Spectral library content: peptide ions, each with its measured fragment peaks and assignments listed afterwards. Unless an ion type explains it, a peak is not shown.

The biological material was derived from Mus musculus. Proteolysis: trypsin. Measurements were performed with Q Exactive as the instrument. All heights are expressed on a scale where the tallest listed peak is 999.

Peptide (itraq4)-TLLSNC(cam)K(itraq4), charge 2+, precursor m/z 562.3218
1) 145.108=470 [whole tag]
2) 218.161=349 [a(1)]
3) 246.157=491 [b(1)]
4) 291.215=999 [y(1)]
5) 331.246=67 [a(2)]
6) 359.241=345 [b(2)]
7) 444.330=123 [a(3)]
8) 451.246=444 [y(2)]
9) 472.326=168 [b(3)]
10) 541.347=63 [b(4)-H2O]
11) 548.264=83 [y(3)-NH3]
12) 553.317=62 [precursor-H2O++]
13) 559.358=47 [b(4)]
14) 565.289=328 [y(3)]
15) 634.309=75 [y(4)-H2O]
16) 635.295=92 [y(4)-NH3]
17) 652.321=896 [y(4)]
18) 673.401=42 [b(5)]
19) 747.399=45 [y(5)-H2O]
20) 748.378=54 [y(5)-NH3]
21) 765.406=494 [y(5)]
22) 861.464=39 [y(6)-NH3]
23) 878.490=319 [y(6)]
ID confidence: near certain

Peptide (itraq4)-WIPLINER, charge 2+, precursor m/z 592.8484
1) 112.087=11 [immonium R-NH3]
2) 145.108=227 [whole tag]
3) 158.093=28 [y(1)-NH3]
4) 175.119=178 [y(1)]
5) 183.149=49 [int(IP-CO)]
6) 211.144=105 [int(IP)]
7) 228.134=13 [int(IN)]
8) 244.093=25 [int(NE)]
9) 287.135=20 [y(2)-NH3]
10) 303.194=65 [a(1)]
11) 304.162=26 [y(2)]
12) 324.228=55 [int(IPL)]
13) 331.189=441 [b(1)]
14) 357.177=13 [int(INE)]
15) 401.178=66 [y(3)-NH3]
16) 416.278=19 [a(2)]
17) 418.204=28 [y(3)]
18) 438.271=36 [int(PLIN)]
19) 444.272=79 [b(2)]
20) 514.262=28 [y(4)-NH3]
21) 531.289=37 [y(4)]
22) 567.314=40 [int(PLINE)]
23) 584.341=12 [precursor-NH3++]
24) 644.373=44 [y(5)]
25) 654.410=35 [b(4)]
26) 723.416=19 [y(6)-H2O]
27) 724.399=107 [y(6)-NH3]
28) 741.426=999 [y(6)]
29) 836.500=13 [y(7)-H2O]
30) 837.485=21 [y(7)-NH3]
31) 854.510=260 [y(7)]
ID confidence: near certain

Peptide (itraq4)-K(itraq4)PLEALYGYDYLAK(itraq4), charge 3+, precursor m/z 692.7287
1) 136.076=999 [immonium Y]
2) 145.108=169 [whole tag]
3) 183.149=133 [int(PL-CO)]
4) 193.097=92 [int(YG-CO)]
5) 211.144=81 [int(PL)]
6) 221.092=69 [int(YG)]
7) 251.103=90 [int(YD-CO)]
8) 279.097=89 [int(YD)]
9) 291.215=518 [y(1)]
10) 314.225=107 [b(3)++]
11) 336.119=95 [int(GYD)]
12) 362.252=646 [y(2)]
13) 378.747=439 [b(4)++]
14) 405.259=68 [b(5)-H2O++]
15) 411.224=74 [int(PLEA)]
16) 414.265=799 [b(5)++]
17) 417.306=230 [b(1)]
18) 470.808=190 [b(6)++]
19) 475.336=303 [y(3)]
20) 499.182=58 [int(YGYD)]
21) 627.445=75 [b(3)]
22) 638.400=283 [y(4)]
23) 753.427=180 [y(5)]
24) 756.487=260 [b(4)]
25) 827.524=450 [b(5)]
26) 916.491=55 [y(6)]
27) 940.608=180 [b(6)]
28) 973.512=168 [y(7)]
29) 1136.574=66 [y(8)]
ID confidence: near certain

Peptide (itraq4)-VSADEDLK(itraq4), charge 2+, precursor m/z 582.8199
1) 145.108=491 [whole tag]
2) 216.182=126 [a(1)]
3) 244.177=170 [b(1)]
4) 291.215=999 [y(1)]
5) 331.209=40 [b(2)]
6) 402.246=75 [b(3)]
7) 404.299=722 [y(2)]
8) 517.273=190 [b(4)]
9) 519.325=118 [y(3)]
10) 573.816=51 [precursor-H2O++]
11) 630.357=46 [y(4)-H2O]
12) 646.314=56 [b(5)]
13) 648.368=186 [y(4)]
14) 761.344=203 [b(6)]
15) 763.395=60 [y(5)]
16) 834.434=92 [y(6)]
17) 874.431=36 [b(7)]
18) 921.465=338 [y(7)]
ID confidence: near certain